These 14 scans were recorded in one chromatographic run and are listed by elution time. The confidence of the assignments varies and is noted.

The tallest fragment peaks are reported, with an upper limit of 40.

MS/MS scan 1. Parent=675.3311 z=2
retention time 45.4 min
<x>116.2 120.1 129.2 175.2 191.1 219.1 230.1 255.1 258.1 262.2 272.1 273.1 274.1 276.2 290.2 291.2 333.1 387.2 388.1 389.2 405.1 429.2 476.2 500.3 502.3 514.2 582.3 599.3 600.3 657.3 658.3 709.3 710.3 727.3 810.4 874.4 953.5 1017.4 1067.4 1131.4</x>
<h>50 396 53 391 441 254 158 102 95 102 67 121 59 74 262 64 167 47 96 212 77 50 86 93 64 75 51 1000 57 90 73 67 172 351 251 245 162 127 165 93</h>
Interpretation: AFNE[Methyl]M[Oxidation]QPIVDR, 90%
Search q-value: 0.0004
Observed mass: 1348.648 Da
Fragment annotation:
175.2: y1 +R
290.2: y2 +D
389.2: y3 +V
502.3: y4 +I
599.3: y5 +P
727.3: y6 +Q
874.4: y7 +M[Oxidation]
1017.4: y8 +E[Methyl]
1131.4: y9 +N
219.1: b2 +AF
333.1: b3 +N
476.2: b4 +E[Methyl]
272.1: y2-H2O
273.1: y2-NH3
582.3: y5-NH3
709.3: y6-H2O
710.3: y6-NH3
500.3: y8-H2O++
191.1: a2
120.1: immonium F
600.3: y5 iso1

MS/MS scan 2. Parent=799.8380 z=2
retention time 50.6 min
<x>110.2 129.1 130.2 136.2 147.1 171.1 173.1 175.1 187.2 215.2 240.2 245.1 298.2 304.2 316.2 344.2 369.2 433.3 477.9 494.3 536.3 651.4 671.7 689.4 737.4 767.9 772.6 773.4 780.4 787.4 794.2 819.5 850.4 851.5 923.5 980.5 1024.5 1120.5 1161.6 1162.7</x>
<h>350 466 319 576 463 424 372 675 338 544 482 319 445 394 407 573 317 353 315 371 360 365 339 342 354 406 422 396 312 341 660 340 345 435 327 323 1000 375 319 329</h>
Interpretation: VDEAGFEAAM[Oxidation]EEQ[Deamidated]R, 98%
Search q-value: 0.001
Observed mass: 1597.661 Da
Fragment annotation:
175.1: y1 +R
304.2: y2 +Q[Deamidated]
433.3: y3 +E
780.4: y6 +AM[Oxidation]E
851.5: y7 +A
980.5: y8 +E
215.2: b2 +VD
344.2: b3 +E
819.5: b8
187.2: a2
316.2: a3

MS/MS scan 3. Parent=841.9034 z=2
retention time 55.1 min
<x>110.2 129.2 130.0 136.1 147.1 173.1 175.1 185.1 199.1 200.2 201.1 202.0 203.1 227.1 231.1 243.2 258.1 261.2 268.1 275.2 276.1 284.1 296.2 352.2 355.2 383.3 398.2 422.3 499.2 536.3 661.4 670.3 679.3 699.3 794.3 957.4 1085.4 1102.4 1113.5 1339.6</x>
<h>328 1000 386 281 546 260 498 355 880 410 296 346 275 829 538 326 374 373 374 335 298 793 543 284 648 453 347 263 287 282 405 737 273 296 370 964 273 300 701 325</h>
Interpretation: DDLPEGVYN[Deamidated]EQFKK, 95%
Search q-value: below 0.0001
Observed mass: 1681.792 Da
Fragment annotation:
147.1: y1 +K
275.2: y2 +K
422.3: y3 +F
679.3: y5 +EQ
794.3: y6 +N[Deamidated]
957.4: y7 +Y
1113.5: y9 +GV
1339.6: y11 +PE
670.3: y11++
231.1: b2 +DD
129.2: y1-H2O
136.1: immonium Y

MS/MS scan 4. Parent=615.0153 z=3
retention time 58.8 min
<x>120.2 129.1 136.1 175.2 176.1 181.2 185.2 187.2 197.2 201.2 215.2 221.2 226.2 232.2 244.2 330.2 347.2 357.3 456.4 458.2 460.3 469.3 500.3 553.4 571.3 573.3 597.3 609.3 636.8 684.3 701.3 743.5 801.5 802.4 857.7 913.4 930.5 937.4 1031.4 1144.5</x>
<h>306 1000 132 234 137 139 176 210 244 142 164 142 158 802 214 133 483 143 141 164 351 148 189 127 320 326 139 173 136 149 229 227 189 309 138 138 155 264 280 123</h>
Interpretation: KIDVDKLTQTQLIN[Deamidated]GR, 99%
Observed mass: 1842.024 Da
Fragment annotation:
175.2: y1 +R
232.2: y2 +G
347.2: y3 +N[Deamidated]
460.3: y4 +I
573.3: y5 +L
701.3: y6 +Q
802.4: y7 +T
930.5: y8 +Q
1031.4: y9 +T
1144.5: y10 +L
636.8: y11++ +K
801.5: y14++ +DVD
357.3: b3 +KID
571.3: b5 +VD
215.2: y2-NH3
330.2: y3-NH3
684.3: y6-NH3
553.4: b5-H2O
913.4: b8 or y8-NH3
609.3: parent-H2O+++

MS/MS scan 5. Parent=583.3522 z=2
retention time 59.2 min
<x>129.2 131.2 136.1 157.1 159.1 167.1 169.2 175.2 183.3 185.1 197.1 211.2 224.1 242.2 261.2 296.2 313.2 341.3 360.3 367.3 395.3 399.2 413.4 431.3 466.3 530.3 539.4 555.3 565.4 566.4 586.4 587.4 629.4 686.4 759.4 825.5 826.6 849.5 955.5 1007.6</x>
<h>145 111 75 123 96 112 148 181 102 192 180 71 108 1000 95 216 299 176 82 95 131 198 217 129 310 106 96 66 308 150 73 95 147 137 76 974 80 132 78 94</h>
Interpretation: [Acetyl]-AAGVPVVVAVNK, 85%; else none of these, 15%
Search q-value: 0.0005
Observed mass: 1164.690 Da
Fragment annotation:
261.2: y2 +NK
360.3: y3 +V
431.3: y4 +A
530.3: y5 +V
629.4: y6 +V
825.5: y8 +PV
185.1: b2 +[Acetyl]-AA
242.2: b3 +G
341.3: b4 +V
129.2: y1-H2O
167.1: b2-H2O
224.1: b3-H2O
157.1: a2
313.2: a4
413.4: y8++ or y4-H2O
826.6: y8 iso1

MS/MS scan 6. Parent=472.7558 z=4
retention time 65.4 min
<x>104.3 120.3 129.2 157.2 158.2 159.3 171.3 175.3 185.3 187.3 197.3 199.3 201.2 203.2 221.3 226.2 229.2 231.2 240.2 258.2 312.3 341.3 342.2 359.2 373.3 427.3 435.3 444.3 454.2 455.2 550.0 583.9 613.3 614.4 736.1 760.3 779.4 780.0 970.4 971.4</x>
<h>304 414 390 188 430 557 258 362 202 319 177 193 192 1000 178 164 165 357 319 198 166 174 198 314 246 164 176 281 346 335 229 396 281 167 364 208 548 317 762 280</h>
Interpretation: MVVSGSVEKPLFGMLHR as its M+1 isotope, 99%
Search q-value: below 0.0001
Observed mass: 1886.994 Da (M+1 peak)
Fragment annotation:
175.3: y1 +R
312.3: y2 +H
613.3: y5 +GML
760.3: y6 +F
970.4: y8 +PL
550.0: y9++ +K
736.1: y13++
779.4: y14++ +S
231.2: b2 +MV
203.2: a2
120.3: immonium F
971.4: y8 iso1

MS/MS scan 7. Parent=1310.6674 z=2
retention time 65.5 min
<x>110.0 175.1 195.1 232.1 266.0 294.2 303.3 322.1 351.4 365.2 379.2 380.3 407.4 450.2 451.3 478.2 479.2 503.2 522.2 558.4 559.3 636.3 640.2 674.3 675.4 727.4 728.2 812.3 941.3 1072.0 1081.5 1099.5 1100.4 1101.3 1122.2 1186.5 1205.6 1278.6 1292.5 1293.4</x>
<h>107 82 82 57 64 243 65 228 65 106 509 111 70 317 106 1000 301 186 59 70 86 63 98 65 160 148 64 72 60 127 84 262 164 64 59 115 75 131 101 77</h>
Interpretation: IAHGVPVGGELEM[Oxidation]VDGTTLSHSLAGR as its M+1 isotope, 90%
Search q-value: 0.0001
Observed mass: 2619.320 Da (M+1 peak)
Fragment annotation:
175.1: y1 +R
232.1: y2 +G
303.3: y3 +A
503.2: y5 +SL
640.2: y6 +H
727.4: y7 +S
941.3: y9 +TL
1099.5: y11 +GT
1072.0: y21++
322.1: b3 +IAH
379.2: b4 +G
478.2: b5 +V
674.3: b7 +PV
1081.5: y11-H2O
294.2: a3
351.4: a4
450.2: a5
1278.6: a13
110.0: immonium H
380.3: b4 iso1
479.2: b5 iso1
728.2: y7 iso1
1100.4: y11 iso1

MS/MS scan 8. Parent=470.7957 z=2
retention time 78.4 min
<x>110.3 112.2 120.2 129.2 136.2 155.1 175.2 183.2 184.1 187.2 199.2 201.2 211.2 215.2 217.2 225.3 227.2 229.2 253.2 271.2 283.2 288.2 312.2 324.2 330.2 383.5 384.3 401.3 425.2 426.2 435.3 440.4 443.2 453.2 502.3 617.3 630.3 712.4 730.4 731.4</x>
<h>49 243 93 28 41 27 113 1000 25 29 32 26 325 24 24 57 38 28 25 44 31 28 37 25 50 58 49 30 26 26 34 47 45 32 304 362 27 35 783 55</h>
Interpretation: [Delta:H(2)C(2)]-ALLDTLLR, 75%; else none of these, 25%
Observed mass: 939.577 Da
Fragment annotation:
175.2: y1 +R
288.2: y2 +L
401.3: y3 +L
502.3: y4 +T
617.3: y5 +D
730.4: y6 +L
211.2: b2 +[Delta:H(2)C(2)]-AL
324.2: b3 +L
271.2: y2-NH3
712.4: y6-H2O
183.2: a2
731.4: y6 iso1

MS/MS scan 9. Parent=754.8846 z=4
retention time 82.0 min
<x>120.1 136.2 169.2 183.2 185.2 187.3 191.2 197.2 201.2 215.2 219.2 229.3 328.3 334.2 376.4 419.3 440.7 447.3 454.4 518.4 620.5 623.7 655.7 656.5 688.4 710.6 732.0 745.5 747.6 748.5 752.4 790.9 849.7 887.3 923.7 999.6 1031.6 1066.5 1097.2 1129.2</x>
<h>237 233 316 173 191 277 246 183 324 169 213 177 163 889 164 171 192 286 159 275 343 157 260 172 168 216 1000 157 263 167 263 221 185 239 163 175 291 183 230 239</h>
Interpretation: AFDLVTLPVSQMGM[Dioxidation]AIAPFDKPHPVM[Oxidation]R, 20%; else AFDLVTLPVSQM[Dioxidation]GMAIAPFDKPHPVM[Oxidation]R, 15%; else none of these, 65%
Observed mass: 3015.509 Da
Fragment annotation (first sequence):
518.4: y4
328.3: y5++ +H
752.4: y6 +P
620.5: y10++
923.7: y16++
1129.2: y20++
790.9: y21+++ +L
219.2: b2 +AF
334.2: b3 +D
447.3: b4 +L
201.2: b2-H2O
191.2: a2
419.3: a4
120.1: immonium F

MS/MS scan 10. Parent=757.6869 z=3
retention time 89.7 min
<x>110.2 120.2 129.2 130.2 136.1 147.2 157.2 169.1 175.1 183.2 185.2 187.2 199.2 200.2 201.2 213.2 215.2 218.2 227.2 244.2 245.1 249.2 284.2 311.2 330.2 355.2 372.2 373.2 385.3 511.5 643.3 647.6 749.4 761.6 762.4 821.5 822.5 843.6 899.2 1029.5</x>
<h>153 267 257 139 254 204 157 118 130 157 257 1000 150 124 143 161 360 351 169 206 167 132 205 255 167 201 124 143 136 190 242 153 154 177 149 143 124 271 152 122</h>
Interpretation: DVDQQYLDFLDSLRN[Deamidated]DDAK, 70%; else none of these, 30%
Observed mass: 2270.039 Da
Fragment annotation:
147.2: y1 +K
218.2: y2 +A
843.6: y14++
215.2: b2 +DV
330.2: b3 +D
749.4: b6 +QQY
129.2: y1-H2O
201.2: y2-NH3
187.2: a2
120.2: immonium F
136.1: immonium Y

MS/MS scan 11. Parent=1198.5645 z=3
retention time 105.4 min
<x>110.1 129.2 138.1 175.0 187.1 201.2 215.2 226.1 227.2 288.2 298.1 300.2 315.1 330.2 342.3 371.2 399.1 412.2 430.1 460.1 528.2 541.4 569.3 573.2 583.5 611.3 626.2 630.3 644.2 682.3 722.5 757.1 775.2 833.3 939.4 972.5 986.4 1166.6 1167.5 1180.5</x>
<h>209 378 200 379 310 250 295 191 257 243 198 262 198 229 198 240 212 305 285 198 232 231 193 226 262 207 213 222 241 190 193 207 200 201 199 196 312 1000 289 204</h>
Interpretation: AAGDDE[Methyl]AMFYDEDYVTALEHGLPPTAGLGIGIDR, 35%; else none of these, 65%
Observed mass: 3592.672 Da
Fragment annotation:
175.0: y1 +R
460.1: y4 +GID
630.3: y6 +GI
972.5: y10
1166.6: y12 +PP
315.1: b4
430.1: b5 +D
644.2: b7 +E[Methyl]A
775.2: b8 +M
626.2: b7-H2O
573.2: b6 or y5
110.1: immonium H
1167.5: y12 iso1

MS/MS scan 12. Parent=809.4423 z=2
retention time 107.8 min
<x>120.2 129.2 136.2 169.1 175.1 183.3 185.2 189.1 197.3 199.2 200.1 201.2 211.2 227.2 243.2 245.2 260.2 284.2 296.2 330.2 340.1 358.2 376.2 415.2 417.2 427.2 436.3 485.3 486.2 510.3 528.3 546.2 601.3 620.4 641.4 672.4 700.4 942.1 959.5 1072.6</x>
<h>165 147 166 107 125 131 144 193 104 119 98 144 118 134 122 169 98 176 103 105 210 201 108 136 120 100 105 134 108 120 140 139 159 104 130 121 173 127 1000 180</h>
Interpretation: TSLDELPQ[Deamidated]LFNVLK, 80%; else TSLDELPQLFN[Deamidated]VLK, 5%; else none of these, 15%
Observed mass: 1616.870 Da
Fragment annotation (first sequence):
260.2: y2 +LK
620.4: y5 +FNV
959.5: y8 +PQ[Deamidated]L
1072.6: y9 +L
601.3: y10++ +E
189.1: b2 +TS
417.2: b4 +LD
546.2: b5 +E
129.2: y1-H2O
243.2: y2-NH3
284.2: b3-H2O
528.3: b5-H2O
641.4: b6-H2O
120.2: immonium F

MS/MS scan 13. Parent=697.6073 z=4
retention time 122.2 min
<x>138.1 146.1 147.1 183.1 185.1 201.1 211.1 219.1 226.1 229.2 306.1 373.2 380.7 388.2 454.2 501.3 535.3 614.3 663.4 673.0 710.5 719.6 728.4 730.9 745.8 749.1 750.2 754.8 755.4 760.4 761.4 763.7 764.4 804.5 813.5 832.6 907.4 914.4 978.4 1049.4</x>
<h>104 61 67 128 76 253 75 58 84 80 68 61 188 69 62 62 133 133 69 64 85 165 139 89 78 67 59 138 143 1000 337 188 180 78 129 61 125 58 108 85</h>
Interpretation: EVDW[Trp->Kynurenin]TQLDHVIDAVIAAM[Oxidation]PQFAGIK, 70%; else none of these, 30%
Observed mass: 2786.400 Da
Fragment annotation:
147.1: y1 +K
388.2: y4 +AGI
535.3: y5 +F
663.4: y6 +Q
760.4: y7 +P
380.7: y7++
907.4: y8 +M[Oxidation]
454.2: y8++
978.4: y9 +A
1049.4: y10 +A
229.2: b2 +EV
614.3: b10++
728.4: b12++ +ID
763.7: b13++ +A
813.5: b14++ +V
211.1: b2-H2O
719.6: b12-H2O++
754.8: b13-H2O++
804.5: b14-H2O++
201.1: a2
761.4: y7 iso1

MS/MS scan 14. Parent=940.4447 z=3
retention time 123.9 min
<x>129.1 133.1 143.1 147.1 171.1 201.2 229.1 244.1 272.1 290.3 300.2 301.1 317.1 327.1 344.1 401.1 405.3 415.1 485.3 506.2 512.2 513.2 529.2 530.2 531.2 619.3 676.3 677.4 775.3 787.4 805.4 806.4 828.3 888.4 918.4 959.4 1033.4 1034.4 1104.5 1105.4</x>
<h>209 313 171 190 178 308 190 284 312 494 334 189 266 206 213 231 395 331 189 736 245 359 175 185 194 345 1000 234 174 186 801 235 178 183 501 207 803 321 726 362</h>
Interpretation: GVC[Carbamidomethyl]TLEDLADQGIDDLADIEGLTDE[Methyl]K, 90%
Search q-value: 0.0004
Observed mass: 2818.312 Da
Fragment annotation:
147.1: y1 +K
290.3: y2 +E[Methyl]
405.3: y3 +D
506.2: y4 +T
619.3: y5 +L
676.3: y6 +G
805.4: y7 +E
918.4: y8 +I
1033.4: y9 +D
1104.5: y10 +A
317.1: b3 +GVC[Carbamidomethyl]
531.2: b5 +TL
775.3: b7 +ED
888.4: b8 +L
959.4: b9 +A
272.1: y2-H2O
787.4: y7-H2O
513.2: b5-H2O
129.1: a2 or y1-H2O
677.4: y6 iso1
806.4: y7 iso1
1034.4: y9 iso1
1105.4: y10 iso1

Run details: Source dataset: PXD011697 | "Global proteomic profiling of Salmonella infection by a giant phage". organism=Salmonella phage SPN3US. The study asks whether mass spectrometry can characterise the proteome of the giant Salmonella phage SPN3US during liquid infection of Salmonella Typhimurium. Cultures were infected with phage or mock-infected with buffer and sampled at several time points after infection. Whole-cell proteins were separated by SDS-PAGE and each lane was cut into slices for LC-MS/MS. Experimental condition: material: cells; medium: M9CA medium with glucose. Digestion was done with trypsin. Measurements were performed with Orbitrap Fusion Lumos as the instrument. The fragment scans are low resolution (about ±0.5 m/z).